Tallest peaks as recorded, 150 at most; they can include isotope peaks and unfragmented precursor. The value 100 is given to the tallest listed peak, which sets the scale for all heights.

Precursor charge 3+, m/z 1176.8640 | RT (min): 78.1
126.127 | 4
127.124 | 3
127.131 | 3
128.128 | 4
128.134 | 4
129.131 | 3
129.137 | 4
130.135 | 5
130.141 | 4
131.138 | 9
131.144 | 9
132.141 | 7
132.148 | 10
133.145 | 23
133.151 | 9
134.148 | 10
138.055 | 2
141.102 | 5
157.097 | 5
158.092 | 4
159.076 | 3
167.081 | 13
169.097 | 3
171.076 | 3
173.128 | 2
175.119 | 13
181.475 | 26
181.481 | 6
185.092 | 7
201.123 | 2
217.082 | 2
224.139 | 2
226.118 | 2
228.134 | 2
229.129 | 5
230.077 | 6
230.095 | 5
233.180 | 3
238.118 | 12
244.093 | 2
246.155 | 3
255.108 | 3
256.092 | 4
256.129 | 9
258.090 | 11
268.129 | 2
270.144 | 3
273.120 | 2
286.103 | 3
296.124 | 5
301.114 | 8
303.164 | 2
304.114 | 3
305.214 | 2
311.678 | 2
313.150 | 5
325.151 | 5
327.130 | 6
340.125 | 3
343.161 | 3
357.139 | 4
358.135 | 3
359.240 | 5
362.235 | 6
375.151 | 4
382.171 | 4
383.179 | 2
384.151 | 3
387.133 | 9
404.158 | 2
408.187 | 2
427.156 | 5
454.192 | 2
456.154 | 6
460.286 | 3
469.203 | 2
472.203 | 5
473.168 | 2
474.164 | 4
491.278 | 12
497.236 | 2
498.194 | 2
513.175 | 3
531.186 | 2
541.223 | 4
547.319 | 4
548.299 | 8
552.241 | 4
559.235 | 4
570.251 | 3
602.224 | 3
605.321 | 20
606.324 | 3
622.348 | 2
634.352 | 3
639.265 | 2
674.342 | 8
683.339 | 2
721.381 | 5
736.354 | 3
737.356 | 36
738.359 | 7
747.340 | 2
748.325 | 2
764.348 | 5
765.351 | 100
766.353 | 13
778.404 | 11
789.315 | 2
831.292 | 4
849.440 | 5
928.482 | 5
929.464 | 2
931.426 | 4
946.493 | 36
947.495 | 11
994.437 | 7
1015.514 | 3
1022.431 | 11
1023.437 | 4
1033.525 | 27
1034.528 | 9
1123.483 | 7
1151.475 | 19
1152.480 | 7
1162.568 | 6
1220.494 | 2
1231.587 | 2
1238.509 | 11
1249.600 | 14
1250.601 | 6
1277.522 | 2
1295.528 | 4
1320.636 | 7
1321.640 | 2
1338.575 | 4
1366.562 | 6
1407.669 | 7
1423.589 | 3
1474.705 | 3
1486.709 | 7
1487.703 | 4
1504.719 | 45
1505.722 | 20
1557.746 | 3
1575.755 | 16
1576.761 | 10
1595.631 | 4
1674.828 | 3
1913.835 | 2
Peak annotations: y(1) +R (175.119), y(2) +A (246.155), y(3) +L (359.240), y(4) +T (460.286), y(5) +S (547.319), y(6) +S (634.352), y(7) +S (721.381), y(8) +G (778.404), y(9) +A (849.440), y(10) +P (946.493), y(11) +S (1033.525), y(12) +E (1162.568), y(13) +S (1249.600), y(14) +A (1320.636), y(15) +S (1407.669), y(16) +P (1504.719), y(17) +A (1575.755), y(18) +V (1674.828), b(1) +[TMTpro]-G (362.235), b(2) +E (491.278), b(3) +G (548.299), b(4) +G (605.321), b(5) +C[Carbamidomethyl] (765.351), b(7) +PC[Carbamidomethyl] (1022.431), b(8) +E (1151.475), b(9) +S (1238.509), b(10) +G (1295.528), b(11) +A (1366.562), b(12) +G (1423.589), b(14) +GD (1595.631), y(1)-NH3 (158.092), y(2)-NH3 (229.129), y(10)-H2O (928.482), y(10)-NH3 (929.464), y(11)-H2O (1015.514), y(13)-H2O (1231.587), y(16)-H2O (1486.709), y(17)-H2O (1557.746), b(5)-H2O (747.340), b(9)-H2O (1220.494), b(10)-H2O (1277.522), a(5) (737.356), a(7) (994.437), a(8) (1123.483), a(11) (1338.575), AP-CO internal (141.102), PS-CO internal (157.097), AS internal (159.076), PS-H2O internal (167.081), AP internal (169.097), TV-CO internal (173.128), PS internal (185.092), TV internal (201.123), ES internal (217.082), PAG internal (226.118), GGD internal (230.077), C[Carbamidomethyl]P-CO internal (230.095), APS-H2O internal (238.118), EGG internal (244.093), APS internal (256.129), C[Carbamidomethyl]P internal (258.090), SGAG internal (273.120), SES-H2O internal (286.103), AGGD internal (301.114), SES internal (304.114), SPAG internal (313.150), PSAS internal (343.161), DAST internal (375.151), PC[Carbamidomethyl]E internal (387.133), PSASE internal (472.203), PC[Carbamidomethyl]ES internal (474.164), PC[Carbamidomethyl]ESG internal (531.186), PSASES internal (559.235), PC[Carbamidomethyl]ESGA internal (602.224), whole tag (305.214), tag reporter (126.127), tag reporter (127.124), tag reporter (127.131), tag reporter (128.128), tag reporter (128.134), tag reporter (129.131), tag reporter (129.137), tag reporter (130.135), tag reporter (130.141), tag reporter (131.138), tag reporter (131.144), tag reporter (132.141), tag reporter (132.148), tag reporter (133.145), tag reporter (133.151), tag reporter (134.148), b(4) isotope (606.324), a(5) isotope (738.359), b(5) isotope (766.353), y(10) isotope (947.495), b(7) isotope (1023.437), y(11) isotope (1034.528), b(8) isotope (1152.480), y(13) isotope (1250.601), y(14) isotope (1321.640), y(16)-H2O isotope (1487.703), y(16) isotope (1505.722), y(17) isotope (1576.761)
Candidate peptides:
1. [TMTpro]-GEGGC[Carbamidomethyl]PC[Carbamidomethyl]ESGAGGDASTVAPSASESPAGSSSTLAR - 0.99
Molecular formula: C133[13C]7H227N41[15N]2O59S2 | Theoretical neutral mass: 3527.5701 Da | Precursor mass error: +0.0 ppm | Share of listed intensity explained: 83% | Cleavages seen: 30 of 34 | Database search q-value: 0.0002 | Protein's organism: Mus musculus

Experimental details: Organisms in this study: Homo sapiens and Mus musculus. Sample conditions: run type: fraction series; material: hippocampus; tmt channels: wild type and Crbn knockout mice (4 each); fraction: 4. Peptides were produced with trypsin as the protease. MS2 spectra: HCD, acquired on Orbitrap Eclipse.